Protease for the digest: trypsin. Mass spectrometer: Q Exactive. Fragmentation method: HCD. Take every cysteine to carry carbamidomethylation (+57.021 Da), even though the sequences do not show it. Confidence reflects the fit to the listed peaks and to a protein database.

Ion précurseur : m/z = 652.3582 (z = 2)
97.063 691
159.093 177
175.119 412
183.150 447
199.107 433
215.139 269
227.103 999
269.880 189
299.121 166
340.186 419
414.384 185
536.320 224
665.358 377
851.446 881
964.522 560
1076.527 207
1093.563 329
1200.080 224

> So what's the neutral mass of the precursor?
The expression (m/z − 1.00728) × 2 evaluates to 1302.702 Da.

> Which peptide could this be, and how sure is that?
- LPEIWETLFR [0.99]

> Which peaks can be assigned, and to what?
159.09  imm. W
175.12  y1
183.15  a2
199.11  internal PE-CO
215.14  internal TL
227.10  internal PE
340.19  b3
536.32  y4
665.36  y5
851.45  y6
964.52  y7
1076.53  y8-NH3
1093.56  y8

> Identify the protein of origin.
Proteasome adapter and scaffold protein ECM29 (ECPAS, Q5VYK3), residues 1202 to 1211.